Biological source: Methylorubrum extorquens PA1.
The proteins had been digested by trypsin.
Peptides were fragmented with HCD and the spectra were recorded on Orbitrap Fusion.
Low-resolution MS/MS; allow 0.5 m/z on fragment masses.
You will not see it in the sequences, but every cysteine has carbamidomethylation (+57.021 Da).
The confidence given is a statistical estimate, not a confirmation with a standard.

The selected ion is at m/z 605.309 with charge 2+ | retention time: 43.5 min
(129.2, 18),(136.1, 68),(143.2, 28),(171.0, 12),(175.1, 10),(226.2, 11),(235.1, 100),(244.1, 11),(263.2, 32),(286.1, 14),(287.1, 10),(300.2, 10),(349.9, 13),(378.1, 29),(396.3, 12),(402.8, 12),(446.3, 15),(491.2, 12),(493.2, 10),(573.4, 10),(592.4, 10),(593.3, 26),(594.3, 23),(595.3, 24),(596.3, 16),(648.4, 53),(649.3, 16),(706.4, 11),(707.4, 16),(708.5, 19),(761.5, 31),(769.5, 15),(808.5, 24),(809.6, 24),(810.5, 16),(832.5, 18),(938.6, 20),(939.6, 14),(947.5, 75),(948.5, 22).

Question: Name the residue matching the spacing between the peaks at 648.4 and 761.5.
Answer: Spacing 113.1 -> leucine or isoleucine (L/I), residue mass 113.1.

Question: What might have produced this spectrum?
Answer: YVDAISDTVAR
P(correct): 0.99

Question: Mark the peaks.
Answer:
y(1): 175.1
a(2): 235.1
b(2): 263.2
b(3): 378.1
y(4): 446.3
y(6): 648.4
y(7): 761.5
y(8): 832.5
y(9): 947.5
y(9) M+1: 948.5

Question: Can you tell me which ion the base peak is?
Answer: m/z 235.1 is assigned as a(2), that is, the first 2 residues (YV), charge 1+, minus CO.

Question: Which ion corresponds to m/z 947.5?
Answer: The ion y(9) gives the peak at m/z 947.5; it corresponds to the last 9 residues (DAISDTVAR), charge 1+.

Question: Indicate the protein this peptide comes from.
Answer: histidine kinase (TK0001_1352, A0A2N9AKS2), residues 264 to 274; the same sequence is also encoded elsewhere (other genes: 1).

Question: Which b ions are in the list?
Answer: b2 and b3.